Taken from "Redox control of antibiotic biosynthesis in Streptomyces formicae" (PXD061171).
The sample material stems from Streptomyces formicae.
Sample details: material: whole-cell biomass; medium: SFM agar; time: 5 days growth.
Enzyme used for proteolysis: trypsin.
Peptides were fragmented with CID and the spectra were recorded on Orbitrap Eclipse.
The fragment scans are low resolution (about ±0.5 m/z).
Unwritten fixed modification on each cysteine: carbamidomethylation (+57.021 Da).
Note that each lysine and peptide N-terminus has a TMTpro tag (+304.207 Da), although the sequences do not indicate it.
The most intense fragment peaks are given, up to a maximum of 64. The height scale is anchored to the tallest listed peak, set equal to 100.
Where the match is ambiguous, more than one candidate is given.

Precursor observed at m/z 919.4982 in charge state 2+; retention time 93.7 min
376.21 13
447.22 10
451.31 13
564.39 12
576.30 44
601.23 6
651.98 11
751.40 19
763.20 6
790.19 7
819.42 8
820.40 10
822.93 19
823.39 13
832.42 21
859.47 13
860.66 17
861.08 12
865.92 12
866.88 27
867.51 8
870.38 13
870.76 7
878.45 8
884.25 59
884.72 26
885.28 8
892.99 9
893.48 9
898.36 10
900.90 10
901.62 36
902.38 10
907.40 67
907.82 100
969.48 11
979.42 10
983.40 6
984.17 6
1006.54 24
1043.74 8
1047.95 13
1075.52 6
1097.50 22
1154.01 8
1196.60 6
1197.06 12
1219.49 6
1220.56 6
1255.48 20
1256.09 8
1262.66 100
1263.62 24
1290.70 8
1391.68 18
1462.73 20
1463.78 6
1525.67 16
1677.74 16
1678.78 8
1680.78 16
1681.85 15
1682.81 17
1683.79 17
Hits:
1) AAEPWFPAAYAALR [90%]
Precursor mass error: -1.6 ppm
Intensity explained: 27%
Backbone bonds with an ion: 5 of 13
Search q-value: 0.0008
Source protein: Hydrolase, alpha/beta fold family (KY5_3764, A0A291QAX3)
Taxon: Streptomyces formicae
Measured neutral mass: 1836.982 Da
Residues the ladder does not order: P4-W5, P7-R14
Peak assignments: {"832.42": "y8", "979.42": "y9", "1262.66": "y11", "1391.68": "y12", "1462.73": "y13", "376.21": "b1", "447.22": "b2", "576.30": "b3", "859.47": "b5", "1006.54": "b6", "1075.52": "a7", "1263.62": "y11 isotope", "1463.78": "y13 isotope"}